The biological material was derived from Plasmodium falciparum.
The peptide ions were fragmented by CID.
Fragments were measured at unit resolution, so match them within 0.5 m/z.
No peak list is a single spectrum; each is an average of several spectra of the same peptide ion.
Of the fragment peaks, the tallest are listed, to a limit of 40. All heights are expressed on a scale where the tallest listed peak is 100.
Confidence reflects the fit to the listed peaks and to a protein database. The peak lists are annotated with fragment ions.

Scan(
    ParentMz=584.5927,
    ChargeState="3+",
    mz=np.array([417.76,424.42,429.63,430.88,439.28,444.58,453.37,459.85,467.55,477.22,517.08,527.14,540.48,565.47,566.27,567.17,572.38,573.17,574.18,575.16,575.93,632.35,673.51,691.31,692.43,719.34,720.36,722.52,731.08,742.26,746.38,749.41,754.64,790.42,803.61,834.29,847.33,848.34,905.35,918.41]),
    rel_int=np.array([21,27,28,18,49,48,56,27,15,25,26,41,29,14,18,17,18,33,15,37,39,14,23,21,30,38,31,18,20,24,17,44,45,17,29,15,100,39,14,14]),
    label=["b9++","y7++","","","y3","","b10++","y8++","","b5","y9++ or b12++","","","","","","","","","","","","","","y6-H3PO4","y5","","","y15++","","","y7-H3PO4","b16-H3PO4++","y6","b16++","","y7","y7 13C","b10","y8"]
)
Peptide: YKGGAGGENAGAS(ph)LYEK
Assignment confidence: 0.90
Other contenders: YKGGAGGENAGASLY(ph)EK, probability 0.10
The doubt is over which residue is modified.
Elemental formula: C72H111N20O29P
Explained intensity: 54%
Protein: Fructose-bisphosphate aldolase (FBPA, Q7KQL9)
Protein positions: 349-365
Residues the ladder does not order: Y1-K2, G3-A5, G6-N9, S13-L14, Y15-E16